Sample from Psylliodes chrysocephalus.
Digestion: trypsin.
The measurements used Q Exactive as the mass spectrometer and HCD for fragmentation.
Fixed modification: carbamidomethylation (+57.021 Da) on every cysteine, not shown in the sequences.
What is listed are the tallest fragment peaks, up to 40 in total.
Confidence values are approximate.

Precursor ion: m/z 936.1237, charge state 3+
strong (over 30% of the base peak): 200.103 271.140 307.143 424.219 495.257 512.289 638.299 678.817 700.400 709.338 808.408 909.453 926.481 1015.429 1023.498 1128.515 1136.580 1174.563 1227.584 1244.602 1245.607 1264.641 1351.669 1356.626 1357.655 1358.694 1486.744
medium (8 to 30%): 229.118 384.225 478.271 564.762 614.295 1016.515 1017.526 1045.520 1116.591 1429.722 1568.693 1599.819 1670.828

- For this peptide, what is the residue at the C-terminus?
  K, that is, lysine.

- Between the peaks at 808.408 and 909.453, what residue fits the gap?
  The interval measures 101.045 and matches threonine (T), residue mass 101.048.

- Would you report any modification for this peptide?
  Nope.

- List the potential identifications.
  FEALACHDAIVEVSGALNTVACSLMK
Reliability: 0.99
Next best: none in contention

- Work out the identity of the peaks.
  1023.498 y9, 1128.515 b10, 709.338 y6, 1356.626 b12, 1227.584 b11, 1351.669 y13, 678.817 b12++, 1264.641 y12, 808.408 y7, 1136.580 y10, 1015.429 b9, 909.453 y8, 638.299 y5, 229.118 int. VE, 614.295 b11++, 478.271 y4, 564.762 b10++

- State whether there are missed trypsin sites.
  None present.

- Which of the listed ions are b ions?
  b9, b10, b11 and b12.

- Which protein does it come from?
  fumarate hydratase (PSYICH_LOCUS5614, A0A9P0GC51), residues 304 to 329.